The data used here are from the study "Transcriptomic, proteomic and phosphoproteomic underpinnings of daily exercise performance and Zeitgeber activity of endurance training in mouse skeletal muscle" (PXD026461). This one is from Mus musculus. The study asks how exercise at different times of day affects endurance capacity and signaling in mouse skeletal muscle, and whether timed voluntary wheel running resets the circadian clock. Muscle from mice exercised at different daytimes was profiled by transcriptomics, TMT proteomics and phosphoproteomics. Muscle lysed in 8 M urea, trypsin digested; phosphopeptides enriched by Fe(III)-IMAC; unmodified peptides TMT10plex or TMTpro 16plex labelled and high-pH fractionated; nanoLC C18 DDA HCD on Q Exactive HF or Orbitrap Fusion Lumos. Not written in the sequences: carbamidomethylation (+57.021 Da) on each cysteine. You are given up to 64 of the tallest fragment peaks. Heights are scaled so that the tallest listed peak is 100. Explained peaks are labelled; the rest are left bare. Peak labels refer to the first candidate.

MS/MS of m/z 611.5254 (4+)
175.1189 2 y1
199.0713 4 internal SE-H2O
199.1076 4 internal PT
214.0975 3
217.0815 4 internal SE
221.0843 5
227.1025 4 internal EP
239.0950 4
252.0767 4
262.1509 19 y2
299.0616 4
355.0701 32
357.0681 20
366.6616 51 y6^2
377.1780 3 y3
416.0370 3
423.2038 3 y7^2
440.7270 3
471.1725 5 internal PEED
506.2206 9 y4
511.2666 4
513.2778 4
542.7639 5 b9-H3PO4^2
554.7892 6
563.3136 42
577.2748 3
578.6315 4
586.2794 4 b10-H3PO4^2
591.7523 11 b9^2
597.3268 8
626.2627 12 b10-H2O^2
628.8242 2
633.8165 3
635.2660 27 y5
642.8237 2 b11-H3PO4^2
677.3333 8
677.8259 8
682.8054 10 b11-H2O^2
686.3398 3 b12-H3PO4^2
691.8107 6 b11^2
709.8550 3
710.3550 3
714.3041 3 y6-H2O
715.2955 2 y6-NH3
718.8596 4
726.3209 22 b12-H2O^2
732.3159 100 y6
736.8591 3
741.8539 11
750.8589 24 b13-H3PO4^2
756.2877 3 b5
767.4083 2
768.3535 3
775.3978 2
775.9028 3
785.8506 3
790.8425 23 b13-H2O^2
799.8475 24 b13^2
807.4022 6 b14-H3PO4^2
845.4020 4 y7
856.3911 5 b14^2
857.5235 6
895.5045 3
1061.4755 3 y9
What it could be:
* RM(ox)S(ph)REPTLDSISELPEEDSR - 65%
* RM(ox)SREPT(ph)LDSISELPEEDSR - 30%
The site of the modification is ambiguous.
Source protein: Obscurin (Obscn, A2AAJ9) | Residues: 5697-5716 | Protein's organism: Mus musculus | Neutral mass: 2442.072 Da